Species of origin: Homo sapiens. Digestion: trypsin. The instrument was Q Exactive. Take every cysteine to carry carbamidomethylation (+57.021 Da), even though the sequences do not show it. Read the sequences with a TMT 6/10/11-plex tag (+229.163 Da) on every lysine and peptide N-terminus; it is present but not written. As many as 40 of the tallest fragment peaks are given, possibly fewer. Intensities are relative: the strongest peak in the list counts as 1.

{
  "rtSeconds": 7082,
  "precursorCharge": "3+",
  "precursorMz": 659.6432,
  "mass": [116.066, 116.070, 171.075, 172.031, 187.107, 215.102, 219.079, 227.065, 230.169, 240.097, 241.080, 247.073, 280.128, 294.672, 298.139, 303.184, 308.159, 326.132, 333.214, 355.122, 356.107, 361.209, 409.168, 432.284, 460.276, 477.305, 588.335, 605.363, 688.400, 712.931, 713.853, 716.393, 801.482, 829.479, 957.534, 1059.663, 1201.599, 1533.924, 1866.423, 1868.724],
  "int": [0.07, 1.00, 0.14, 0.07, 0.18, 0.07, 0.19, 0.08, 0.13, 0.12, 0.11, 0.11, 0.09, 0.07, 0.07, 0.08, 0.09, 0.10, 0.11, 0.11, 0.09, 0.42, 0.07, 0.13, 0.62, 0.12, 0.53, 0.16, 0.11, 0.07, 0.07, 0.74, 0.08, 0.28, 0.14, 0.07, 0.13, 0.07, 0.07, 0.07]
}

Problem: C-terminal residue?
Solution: Proline [P].

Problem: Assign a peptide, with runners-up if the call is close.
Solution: MVQQLQEDVDMEDAP, near certain, 99%

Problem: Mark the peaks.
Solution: 116.07 y1 | 716.39 b4 | 460.28 b2 | 588.34 b3 | 361.21 b1 | 829.48 b5 | 219.08 DM-CO internal | 187.11 y2 | 957.53 b6 | 230.17 intact tag | 1201.60 b8 | 432.28 a2 | 247.07 DM internal | 688.40 a4 | 333.21 a1 | 801.48 a5 | 215.10 DV internal

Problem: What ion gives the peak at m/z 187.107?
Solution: Peak at m/z 187.107, assigned y2: the last 2 residues (AP), charge 1+.